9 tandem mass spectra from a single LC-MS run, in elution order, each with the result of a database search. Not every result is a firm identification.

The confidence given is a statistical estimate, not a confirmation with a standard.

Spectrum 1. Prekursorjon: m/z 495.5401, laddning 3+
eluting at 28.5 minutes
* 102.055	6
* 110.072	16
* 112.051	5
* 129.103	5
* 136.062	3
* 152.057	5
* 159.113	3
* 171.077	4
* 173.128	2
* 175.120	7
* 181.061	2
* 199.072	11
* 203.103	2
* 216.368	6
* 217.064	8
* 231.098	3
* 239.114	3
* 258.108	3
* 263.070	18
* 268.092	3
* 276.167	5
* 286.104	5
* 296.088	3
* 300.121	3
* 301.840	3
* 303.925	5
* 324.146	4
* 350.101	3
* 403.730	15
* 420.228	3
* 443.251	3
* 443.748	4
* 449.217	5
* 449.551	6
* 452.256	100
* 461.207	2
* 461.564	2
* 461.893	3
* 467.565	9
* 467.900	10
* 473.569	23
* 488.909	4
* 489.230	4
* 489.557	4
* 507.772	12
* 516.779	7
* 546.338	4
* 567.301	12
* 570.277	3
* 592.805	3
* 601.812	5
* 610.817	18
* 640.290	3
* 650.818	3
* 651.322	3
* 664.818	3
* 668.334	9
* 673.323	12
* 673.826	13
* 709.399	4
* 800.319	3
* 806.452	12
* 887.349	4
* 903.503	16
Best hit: HWHHSC[+57.0215]FSC[+57.0215]AR, 0.90
Fragment annotation: 110.072 -> imm. H, 175.120 -> y1, 324.146 -> b2, 461.207 -> b3, 640.290 -> y5, 800.319 -> y6, 887.349 -> y7

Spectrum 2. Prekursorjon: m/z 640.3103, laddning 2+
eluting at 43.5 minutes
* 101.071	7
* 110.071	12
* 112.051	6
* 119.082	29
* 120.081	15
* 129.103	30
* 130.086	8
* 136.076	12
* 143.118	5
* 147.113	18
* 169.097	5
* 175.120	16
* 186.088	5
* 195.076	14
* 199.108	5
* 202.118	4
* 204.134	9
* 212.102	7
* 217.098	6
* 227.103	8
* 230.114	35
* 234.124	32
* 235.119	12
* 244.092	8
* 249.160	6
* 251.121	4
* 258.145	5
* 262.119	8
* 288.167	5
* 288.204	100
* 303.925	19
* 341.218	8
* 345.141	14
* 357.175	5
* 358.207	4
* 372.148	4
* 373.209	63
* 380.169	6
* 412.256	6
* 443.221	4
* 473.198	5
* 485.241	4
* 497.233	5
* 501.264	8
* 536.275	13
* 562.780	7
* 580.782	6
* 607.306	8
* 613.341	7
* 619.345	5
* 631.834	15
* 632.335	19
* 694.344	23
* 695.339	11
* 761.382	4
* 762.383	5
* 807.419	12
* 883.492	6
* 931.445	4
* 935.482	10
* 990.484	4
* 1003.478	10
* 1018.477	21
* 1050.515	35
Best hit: TQDQLSAYPEK, 0.99
Fragment annotation: 101.071 -> imm. Q, 129.103 -> y1-H2O, 130.086 -> y1-NH3, 136.076 -> imm. Y, 147.113 -> y1, 202.118 -> a2, 212.102 -> b2-H2O, 230.114 -> b2, 258.145 -> y2-H2O, 345.141 -> b3, 357.175 -> int(DQL), 373.209 -> y3, 473.198 -> b4, 536.275 -> y4, 580.782 -> y10-H2O++, 607.306 -> y5, 694.344 -> y6, 807.419 -> y7, 935.482 -> y8, 1050.515 -> y9

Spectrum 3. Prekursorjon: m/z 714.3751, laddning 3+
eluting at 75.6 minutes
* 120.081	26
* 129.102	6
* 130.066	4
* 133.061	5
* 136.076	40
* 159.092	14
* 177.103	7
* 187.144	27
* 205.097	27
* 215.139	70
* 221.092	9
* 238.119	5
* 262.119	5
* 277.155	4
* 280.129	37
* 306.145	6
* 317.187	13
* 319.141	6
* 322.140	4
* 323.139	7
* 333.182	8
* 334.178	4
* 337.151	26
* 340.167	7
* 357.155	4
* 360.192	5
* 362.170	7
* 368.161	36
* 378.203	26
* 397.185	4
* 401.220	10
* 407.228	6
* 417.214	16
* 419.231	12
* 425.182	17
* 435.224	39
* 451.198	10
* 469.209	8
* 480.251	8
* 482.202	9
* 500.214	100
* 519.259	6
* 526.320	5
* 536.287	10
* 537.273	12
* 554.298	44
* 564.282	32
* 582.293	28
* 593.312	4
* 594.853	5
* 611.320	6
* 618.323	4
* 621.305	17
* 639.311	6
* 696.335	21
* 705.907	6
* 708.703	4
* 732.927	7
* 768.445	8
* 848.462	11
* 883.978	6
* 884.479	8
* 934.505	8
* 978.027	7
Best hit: WSTAC[+57.0215]AYLHPVLSRPNLR, 0.90
Fragment annotation: 136.076 -> imm. Y, 159.092 -> imm. W, 357.155 -> b3-H2O, 526.320 -> y9++, 594.853 -> y10++, 708.703 -> p-NH3+++, 732.927 -> y12++, 768.445 -> y13++, 848.462 -> y14++, 883.978 -> y15++, 884.479 -> y15++ iso1, 934.505 -> y16++, 978.027 -> y17++

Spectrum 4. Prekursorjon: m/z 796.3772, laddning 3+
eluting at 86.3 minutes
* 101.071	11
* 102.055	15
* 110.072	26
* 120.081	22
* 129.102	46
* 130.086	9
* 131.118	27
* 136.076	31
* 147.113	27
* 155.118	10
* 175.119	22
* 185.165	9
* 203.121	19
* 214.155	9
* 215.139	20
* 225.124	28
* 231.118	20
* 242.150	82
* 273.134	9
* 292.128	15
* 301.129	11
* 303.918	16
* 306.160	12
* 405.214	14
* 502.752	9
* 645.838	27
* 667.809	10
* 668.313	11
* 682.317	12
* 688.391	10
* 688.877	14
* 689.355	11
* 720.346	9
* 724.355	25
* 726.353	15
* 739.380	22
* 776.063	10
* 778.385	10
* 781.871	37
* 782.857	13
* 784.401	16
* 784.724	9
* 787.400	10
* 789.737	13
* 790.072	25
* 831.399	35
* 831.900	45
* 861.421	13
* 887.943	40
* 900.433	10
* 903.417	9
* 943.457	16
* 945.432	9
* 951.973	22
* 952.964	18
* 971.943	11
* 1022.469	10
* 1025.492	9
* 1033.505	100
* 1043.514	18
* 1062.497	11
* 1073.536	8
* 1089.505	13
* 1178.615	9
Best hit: VMITHC[+57.0215]NLNEFKEWQYFK, 0.90
Fragment annotation: 101.071 -> imm. Q, 102.055 -> imm. E, 110.072 -> imm. H, 120.081 -> imm. F, 129.102 -> y1-H2O, 130.086 -> y1-NH3, 136.076 -> imm. Y, 147.113 -> y1, 203.121 -> a2, 231.118 -> b2, 900.433 -> y6, 903.417 -> y13++, 971.943 -> y14++, 1022.469 -> y15++

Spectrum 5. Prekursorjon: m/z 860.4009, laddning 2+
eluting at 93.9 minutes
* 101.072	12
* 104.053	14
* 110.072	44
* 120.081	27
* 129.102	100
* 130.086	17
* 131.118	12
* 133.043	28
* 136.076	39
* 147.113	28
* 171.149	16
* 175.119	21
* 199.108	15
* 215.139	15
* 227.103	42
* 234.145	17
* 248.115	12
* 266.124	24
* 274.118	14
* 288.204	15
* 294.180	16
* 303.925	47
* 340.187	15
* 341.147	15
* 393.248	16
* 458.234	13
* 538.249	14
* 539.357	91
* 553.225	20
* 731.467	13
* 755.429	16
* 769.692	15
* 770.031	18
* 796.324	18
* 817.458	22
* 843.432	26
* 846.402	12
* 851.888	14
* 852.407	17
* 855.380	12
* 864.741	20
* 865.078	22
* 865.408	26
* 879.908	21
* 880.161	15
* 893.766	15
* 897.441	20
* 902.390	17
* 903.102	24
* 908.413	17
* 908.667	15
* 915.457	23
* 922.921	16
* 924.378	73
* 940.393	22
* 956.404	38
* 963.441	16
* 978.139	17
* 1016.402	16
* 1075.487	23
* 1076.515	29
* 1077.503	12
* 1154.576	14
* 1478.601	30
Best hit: KISDFLNSFDMSC[+57.0215]R, 0.90
Fragment annotation: 104.053 -> imm. M, 120.081 -> imm. F, 133.043 -> imm. C(cam), 175.119 -> y1, 553.225 -> y4, 851.888 -> p-NH3++, 1016.402 -> y8, 1478.601 -> y12

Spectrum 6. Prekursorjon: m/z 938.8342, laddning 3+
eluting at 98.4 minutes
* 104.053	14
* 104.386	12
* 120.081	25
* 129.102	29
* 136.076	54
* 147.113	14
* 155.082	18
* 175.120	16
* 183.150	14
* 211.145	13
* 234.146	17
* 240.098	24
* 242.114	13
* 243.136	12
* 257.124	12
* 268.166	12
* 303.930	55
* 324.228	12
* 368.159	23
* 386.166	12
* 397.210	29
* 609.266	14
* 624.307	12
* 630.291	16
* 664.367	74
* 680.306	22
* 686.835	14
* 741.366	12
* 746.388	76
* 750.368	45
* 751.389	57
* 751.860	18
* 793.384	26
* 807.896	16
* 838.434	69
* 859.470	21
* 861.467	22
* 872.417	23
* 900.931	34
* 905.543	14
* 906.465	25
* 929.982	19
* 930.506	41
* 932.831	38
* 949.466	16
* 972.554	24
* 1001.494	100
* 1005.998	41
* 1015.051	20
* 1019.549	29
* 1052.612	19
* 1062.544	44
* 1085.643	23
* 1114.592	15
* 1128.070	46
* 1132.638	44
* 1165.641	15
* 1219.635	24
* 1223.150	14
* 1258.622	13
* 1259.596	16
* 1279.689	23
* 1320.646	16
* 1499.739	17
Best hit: QQLDSTIGIHPVC[+57.0215]AEIFTTLSVTKR, 0.90
Fragment annotation: 120.081 -> imm. F, 175.120 -> y1, 240.098 -> b2-NH3, 257.124 -> b2, 861.467 -> y15++, 905.543 -> y8, 932.831 -> p-H2O+++, 1005.998 -> b18++, 1015.051 -> y18++, 1052.612 -> y9, 1165.641 -> y21++, 1223.150 -> y22++, 1279.689 -> y23++
Looks chimeric with: VGEGEHAILLLPGMLGSGK, charge 2, m/z 939.51; its peaks: 147.113 -> y1, 609.266 -> b6, 680.306 -> b7, 746.388 -> y8, 793.384 -> b8, 859.470 -> y9, 906.465 -> b9, 972.554 -> y10, 1019.549 -> b10, 1085.643 -> y11, 1132.638 -> b11

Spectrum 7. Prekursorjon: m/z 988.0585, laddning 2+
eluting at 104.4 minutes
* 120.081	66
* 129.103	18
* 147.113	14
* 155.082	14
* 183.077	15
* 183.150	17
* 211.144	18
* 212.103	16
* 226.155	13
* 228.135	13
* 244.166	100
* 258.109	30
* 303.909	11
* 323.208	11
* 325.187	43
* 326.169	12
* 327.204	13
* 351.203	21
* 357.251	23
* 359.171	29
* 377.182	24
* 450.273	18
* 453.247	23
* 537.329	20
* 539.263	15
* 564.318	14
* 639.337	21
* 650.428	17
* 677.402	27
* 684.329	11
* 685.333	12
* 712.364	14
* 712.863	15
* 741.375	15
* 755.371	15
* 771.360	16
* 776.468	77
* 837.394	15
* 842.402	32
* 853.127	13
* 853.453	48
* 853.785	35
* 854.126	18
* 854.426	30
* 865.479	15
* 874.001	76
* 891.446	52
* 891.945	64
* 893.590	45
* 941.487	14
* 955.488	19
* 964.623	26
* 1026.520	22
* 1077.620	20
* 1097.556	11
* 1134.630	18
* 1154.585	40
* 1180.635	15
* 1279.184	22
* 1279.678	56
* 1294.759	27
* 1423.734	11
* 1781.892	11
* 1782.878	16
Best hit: DIPLNQGC[+57.0215]LAPVQVIIPK, 0.90
Fragment annotation: 129.103 -> y1-H2O, 147.113 -> y1, 226.155 -> y2-H2O, 244.166 -> y2, 325.187 -> int(PLN), 326.169 -> b3, 327.204 -> int(VQV), 357.251 -> y3, 453.247 -> int(PLNQ), 650.428 -> int(PVQVII), 874.001 -> y16++, 893.590 -> y8, 964.623 -> y9, 1294.759 -> y12

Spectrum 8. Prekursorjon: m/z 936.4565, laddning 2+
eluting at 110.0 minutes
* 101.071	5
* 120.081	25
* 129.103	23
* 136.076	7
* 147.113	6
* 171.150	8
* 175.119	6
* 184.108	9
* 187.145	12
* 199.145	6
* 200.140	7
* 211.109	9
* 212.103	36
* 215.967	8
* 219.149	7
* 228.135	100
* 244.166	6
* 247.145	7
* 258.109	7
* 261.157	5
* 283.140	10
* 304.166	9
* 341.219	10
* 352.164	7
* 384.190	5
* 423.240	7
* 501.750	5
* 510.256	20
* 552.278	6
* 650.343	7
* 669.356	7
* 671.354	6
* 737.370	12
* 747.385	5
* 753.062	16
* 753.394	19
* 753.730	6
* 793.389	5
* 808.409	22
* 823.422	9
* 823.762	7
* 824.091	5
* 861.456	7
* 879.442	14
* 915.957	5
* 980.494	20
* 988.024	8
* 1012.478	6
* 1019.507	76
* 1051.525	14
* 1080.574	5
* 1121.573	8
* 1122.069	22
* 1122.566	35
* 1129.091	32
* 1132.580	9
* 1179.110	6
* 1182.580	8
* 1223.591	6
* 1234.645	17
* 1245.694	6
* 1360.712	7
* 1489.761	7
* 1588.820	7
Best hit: MKGFDVFNALDLMENK, 0.60
Fragment annotation: 120.081 -> imm. F, 129.103 -> y1-H2O, 147.113 -> y1, 261.157 -> y2
Looks chimeric with: EKLC[+57.0215]YVALDFEQEMATAASSSSLEK, charge 3, m/z 936.44; its peaks: 737.370 -> y7, 793.389 -> b6, 808.409 -> y8, 879.442 -> y9, 980.494 -> y10, 1051.525 -> y11

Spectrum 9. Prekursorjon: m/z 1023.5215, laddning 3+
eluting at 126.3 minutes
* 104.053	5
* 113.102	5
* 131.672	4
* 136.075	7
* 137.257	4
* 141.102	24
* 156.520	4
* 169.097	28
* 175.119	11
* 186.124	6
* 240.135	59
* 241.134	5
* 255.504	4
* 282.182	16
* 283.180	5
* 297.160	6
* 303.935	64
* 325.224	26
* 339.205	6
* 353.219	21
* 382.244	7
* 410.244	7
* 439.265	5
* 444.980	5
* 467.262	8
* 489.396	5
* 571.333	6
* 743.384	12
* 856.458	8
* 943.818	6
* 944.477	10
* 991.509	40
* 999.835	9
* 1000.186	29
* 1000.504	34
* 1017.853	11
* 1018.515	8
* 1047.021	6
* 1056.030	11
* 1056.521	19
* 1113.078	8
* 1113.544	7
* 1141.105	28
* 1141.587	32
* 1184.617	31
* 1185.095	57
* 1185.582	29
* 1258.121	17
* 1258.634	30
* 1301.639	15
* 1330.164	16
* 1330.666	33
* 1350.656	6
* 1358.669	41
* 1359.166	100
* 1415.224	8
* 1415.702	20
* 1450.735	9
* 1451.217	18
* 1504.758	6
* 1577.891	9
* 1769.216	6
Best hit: APALGGSFSGLEPMGLLWAMEPERPLWR, 0.90
Fragment annotation: 104.053 -> imm. M, 141.102 -> a2, 169.097 -> b2, 175.119 -> y1, 240.135 -> b3, 282.182 -> int(PAL), 325.224 -> a4, 339.205 -> int(PALG), 353.219 -> b4, 382.244 -> a5, 410.244 -> b5, 439.265 -> a6, 467.262 -> b6, 571.333 -> y4, 943.818 -> y25+++, 991.509 -> y16++, 1017.853 -> p-NH3+++, 1047.021 -> y17-H2O++, 1056.030 -> y17++, 1141.105 -> y19++, 1184.617 -> b13, 1258.121 -> y21++, 1258.634 -> y21++ iso1, 1301.639 -> y22++, 1330.164 -> y23++, 1330.666 -> y23++ iso1, 1358.669 -> y24++, 1359.166 -> y24++ iso1, 1415.224 -> y25++, 1450.735 -> y26++

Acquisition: Sample origin: Mus musculus. MTBE/MeOH/NH4Cl extraction; protein pellet lysed in urea, reduced, alkylated, trypsin digested, C18 desalted; nanoLC Q Exactive HF-X, DDA, positive mode. Experimental condition: genotype: wild type; health: healthy. Proteolysis: trypsin. The spectra come from Q Exactive HF-X, and fragmentation was by HCD.